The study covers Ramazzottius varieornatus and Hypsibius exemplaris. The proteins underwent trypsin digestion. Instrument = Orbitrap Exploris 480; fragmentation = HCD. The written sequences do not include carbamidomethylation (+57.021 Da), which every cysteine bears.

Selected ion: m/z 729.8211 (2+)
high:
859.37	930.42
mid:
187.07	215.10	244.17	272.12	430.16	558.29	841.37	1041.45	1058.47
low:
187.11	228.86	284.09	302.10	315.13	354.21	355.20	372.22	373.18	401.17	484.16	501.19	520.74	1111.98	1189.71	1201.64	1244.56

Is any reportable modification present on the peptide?
No modifications to list.

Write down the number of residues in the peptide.
Residues: 14.

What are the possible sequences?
{"VDGEQAEGDADQPK": "99%"}

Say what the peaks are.
y2 244.17
y3 372.22
y5 558.29
y8 859.37
y9 930.42
y10 1058.47
b2 215.10
b3 272.12
b4 401.17
y3-18 354.21
y3-17 355.20
y8-18 841.37
y10-17 1041.45
y10-18(2+) 520.74
a2 187.11
internal GE 187.07
internal DGE-18 284.09
internal DGE 302.10
internal GEQ 315.13
internal DGEQ 430.16

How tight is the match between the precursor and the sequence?
m/z (calc) = 729.8208; error = +0.4 ppm.